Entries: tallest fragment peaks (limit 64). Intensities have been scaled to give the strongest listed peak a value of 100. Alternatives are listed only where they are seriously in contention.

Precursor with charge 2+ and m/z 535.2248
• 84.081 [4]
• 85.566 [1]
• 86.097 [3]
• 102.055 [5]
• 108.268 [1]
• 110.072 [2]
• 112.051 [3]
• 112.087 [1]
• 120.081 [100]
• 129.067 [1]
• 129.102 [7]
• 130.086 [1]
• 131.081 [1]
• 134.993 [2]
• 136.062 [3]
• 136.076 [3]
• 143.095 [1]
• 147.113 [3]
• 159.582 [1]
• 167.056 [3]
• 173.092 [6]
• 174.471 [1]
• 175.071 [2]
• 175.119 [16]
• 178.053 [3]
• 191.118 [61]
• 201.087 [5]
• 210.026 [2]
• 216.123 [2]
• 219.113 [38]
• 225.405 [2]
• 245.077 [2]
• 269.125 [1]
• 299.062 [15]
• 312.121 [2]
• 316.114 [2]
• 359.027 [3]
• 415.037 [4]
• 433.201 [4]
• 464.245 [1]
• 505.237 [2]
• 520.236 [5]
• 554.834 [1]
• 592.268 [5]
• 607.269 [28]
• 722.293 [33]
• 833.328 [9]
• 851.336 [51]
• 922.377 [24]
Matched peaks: 102.055 = immonium E, 112.087 = immonium R-NH3, 120.081 = immonium F, 173.092 = internal AE-CO, 175.071 = internal SS, 175.119 = y1, 191.118 = a2, 201.087 = internal AE, 219.113 = b2, 245.077 = internal ED, 316.114 = internal AED, 433.201 = y3, 520.236 = y4, 607.269 = y5, 722.293 = y6, 833.328 = y7-H2O, 851.336 = y7, 922.377 = y8
Peptide: FAEDSSEER
Est. probability: 0.99
Modified residues: none
Molecular formula: C43H64N12O20
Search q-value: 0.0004
Protein: E3 ubiquitin-protein ligase listerin (RKR1, Q04781)
Species: Saccharomyces cerevisiae
Order not fixed by the main ion series: none

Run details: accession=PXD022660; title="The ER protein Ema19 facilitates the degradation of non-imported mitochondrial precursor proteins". Species listed for the study: Chlamydomonas reinhardtii and Saccharomyces cerevisiae. Recorded for this sample: material: cell lysate; medium: full medium with 2% glucose; extract: GFP-Trap co-immunoprecipitation, on-bead tryptic digest. Protease: trypsin. The experiment used Q Exactive HF as its mass spectrometer. Fragment m/z values are singly charged equivalents where a charge could be assigned, and as recorded otherwise.